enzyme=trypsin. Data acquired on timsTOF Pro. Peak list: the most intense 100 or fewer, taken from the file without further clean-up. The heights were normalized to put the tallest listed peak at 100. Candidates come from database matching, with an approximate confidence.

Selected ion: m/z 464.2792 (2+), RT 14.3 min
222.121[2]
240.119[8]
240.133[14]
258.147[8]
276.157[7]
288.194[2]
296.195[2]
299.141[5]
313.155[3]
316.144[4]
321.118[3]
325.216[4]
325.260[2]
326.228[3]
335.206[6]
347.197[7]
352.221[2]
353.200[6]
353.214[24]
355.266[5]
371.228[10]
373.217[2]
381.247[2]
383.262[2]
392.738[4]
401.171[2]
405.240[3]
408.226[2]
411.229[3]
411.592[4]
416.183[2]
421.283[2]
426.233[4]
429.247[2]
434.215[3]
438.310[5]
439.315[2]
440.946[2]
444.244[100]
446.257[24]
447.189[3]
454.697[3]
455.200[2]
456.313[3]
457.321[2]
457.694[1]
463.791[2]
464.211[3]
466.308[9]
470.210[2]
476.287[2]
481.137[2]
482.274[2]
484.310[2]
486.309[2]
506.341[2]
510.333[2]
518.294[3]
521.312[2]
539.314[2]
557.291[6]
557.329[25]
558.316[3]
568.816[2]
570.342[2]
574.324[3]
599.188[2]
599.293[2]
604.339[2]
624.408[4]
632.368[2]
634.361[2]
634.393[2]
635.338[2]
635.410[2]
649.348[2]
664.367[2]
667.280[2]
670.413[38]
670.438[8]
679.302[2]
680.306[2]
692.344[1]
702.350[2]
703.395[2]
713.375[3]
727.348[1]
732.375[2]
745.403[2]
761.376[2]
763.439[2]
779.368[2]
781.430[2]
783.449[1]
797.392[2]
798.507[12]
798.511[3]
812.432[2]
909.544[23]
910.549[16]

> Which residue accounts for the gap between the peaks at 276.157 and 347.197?
Here the gap is 71.040, a match for alanine (A) with its residue mass of 71.037.

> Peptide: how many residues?
Peptide length = 8 residues.

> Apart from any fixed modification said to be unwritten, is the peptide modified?
None.

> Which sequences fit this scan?
EKIIPAEK, confident, 99%

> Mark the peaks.
| m/z | ion |
|---|---|
| 240.13 | b2-H2O |
| 258.15 | b2 |
| 276.16 | y2 |
| 347.20 | y3 |
| 353.21 | b3-H2O |
| 371.23 | b3 |
| 426.23 | y4-H2O |
| 444.24 | y4 |
| 466.31 | b4-H2O |
| 484.31 | b4 |
| 539.31 | y5-H2O |
| 557.33 | y5 |
| 634.39 | b6-H2O |
| 670.41 | y6 |
| 763.44 | b7-H2O |
| 798.51 | y7 |